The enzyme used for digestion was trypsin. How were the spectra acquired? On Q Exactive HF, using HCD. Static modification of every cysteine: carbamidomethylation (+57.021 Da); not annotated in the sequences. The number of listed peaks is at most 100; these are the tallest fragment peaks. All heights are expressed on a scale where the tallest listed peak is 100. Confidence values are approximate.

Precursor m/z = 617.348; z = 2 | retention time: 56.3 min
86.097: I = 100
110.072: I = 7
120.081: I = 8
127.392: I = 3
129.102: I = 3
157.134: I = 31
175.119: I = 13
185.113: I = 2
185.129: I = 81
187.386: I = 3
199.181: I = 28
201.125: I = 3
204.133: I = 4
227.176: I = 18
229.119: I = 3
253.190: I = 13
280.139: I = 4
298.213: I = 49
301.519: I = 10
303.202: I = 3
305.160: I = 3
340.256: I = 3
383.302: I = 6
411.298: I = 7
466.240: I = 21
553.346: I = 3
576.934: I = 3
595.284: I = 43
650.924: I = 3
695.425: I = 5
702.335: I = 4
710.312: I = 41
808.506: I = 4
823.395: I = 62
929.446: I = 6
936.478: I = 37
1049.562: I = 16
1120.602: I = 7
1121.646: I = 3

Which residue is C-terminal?
Residue: arginine (R).

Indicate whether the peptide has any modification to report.
No modification to report.

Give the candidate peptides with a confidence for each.
1. IALLLDEGSFR (almost certain)

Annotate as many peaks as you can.
imm L/I 86.097
b2 185.129
y7 823.395
b3 298.213
y5 595.284
y6 710.312
y8 936.478
a2 157.134
internal-LL-CO 199.181
y4 466.240
internal-LL 227.176
y9 1049.562
y1 175.119
imm F 120.081
y10 1120.602
b4 411.298
a4 383.302
internal-LD-CO 201.125
y2-NH3 305.160
internal-LD 229.119

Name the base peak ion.
m/z 86.097 = imm L/I; the immonium ion of leucine or isoleucine.

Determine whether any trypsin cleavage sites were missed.
Missed sites: 0.